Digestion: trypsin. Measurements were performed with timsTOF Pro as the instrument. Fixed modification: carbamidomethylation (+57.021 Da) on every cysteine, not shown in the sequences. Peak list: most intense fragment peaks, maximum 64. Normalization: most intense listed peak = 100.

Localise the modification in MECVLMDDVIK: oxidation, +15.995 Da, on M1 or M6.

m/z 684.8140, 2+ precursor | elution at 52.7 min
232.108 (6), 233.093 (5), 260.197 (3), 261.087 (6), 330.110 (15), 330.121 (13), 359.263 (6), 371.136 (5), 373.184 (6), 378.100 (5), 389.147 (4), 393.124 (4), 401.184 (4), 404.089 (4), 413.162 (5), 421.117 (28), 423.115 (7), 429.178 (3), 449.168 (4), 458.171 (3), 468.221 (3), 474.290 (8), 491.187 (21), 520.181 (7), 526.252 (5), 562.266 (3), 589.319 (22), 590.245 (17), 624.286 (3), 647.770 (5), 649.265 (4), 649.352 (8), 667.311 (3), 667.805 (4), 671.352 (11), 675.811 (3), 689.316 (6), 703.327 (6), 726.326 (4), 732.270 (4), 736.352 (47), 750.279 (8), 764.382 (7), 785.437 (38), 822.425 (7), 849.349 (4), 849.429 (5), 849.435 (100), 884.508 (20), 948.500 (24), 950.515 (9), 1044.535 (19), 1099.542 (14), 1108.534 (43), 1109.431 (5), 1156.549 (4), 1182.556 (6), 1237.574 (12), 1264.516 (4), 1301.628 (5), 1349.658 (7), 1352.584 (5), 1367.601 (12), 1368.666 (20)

The residue carrying it is M6: MECVLM(ox)DDVIK. Take y6 at 736.352, y7 at 849.435 and y9 at 1108.534: this evidence fits M6 and not M1.

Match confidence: very high
Peak labels: 233.093 -> a2; 260.197 -> y2; 261.087 -> b2; 359.263 -> y3; 371.136 -> int(ECV-H2O); 389.147 -> int(ECV); 393.124 -> a3; 421.117 -> b3; 474.290 -> y4; 520.181 -> b4; 589.319 -> y5; 675.811 -> precursor-H2O 2+; 736.352 -> y6; 785.437 -> y7-CH4SO; 849.435 -> y7; 884.508 -> y8-CH4SO; 948.500 -> y8; 1044.535 -> y9-CH4SO; 1108.534 -> y9; 1109.431 -> b9; 1237.574 -> y10